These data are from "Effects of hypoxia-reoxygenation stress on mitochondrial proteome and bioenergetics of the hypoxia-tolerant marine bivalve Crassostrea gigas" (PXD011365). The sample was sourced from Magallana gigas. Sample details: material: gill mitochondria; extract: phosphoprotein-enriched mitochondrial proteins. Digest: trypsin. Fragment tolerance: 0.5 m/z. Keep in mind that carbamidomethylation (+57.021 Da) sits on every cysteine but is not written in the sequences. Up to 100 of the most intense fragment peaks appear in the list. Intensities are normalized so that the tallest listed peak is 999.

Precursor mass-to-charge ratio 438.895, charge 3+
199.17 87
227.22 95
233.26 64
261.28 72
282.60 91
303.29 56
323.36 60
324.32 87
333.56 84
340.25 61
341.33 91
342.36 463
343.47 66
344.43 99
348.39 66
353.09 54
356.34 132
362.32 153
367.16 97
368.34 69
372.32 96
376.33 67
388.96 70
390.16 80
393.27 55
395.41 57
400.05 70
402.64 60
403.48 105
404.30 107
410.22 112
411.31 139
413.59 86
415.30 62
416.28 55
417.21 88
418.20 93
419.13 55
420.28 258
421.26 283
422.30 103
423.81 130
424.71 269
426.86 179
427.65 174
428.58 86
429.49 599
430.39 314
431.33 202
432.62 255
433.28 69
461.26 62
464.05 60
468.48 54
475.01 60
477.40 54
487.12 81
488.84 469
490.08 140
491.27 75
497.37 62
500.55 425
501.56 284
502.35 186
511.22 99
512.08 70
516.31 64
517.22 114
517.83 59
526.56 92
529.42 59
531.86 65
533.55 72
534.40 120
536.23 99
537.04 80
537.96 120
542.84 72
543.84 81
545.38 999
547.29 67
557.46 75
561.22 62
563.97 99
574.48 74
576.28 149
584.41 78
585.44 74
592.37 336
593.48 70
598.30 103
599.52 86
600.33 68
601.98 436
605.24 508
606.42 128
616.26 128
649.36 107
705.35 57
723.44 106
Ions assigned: 261.28 is y_2, 324.32 is b_4-H2O, 342.36 is b_4, 362.32 is y_3 or y_6²⁺, 411.31 is b_5-H2O, 429.49 is b_5, 592.37 is b_6, 593.48 is b_6+i, 723.44 is y_6
Candidates, best first:
  IGGNSYFTITNK 99%
Mods: none
Monoisotopic mass: 1313.6616 Da
Explained intensity: 15%
Bonds covered: 4 of 11
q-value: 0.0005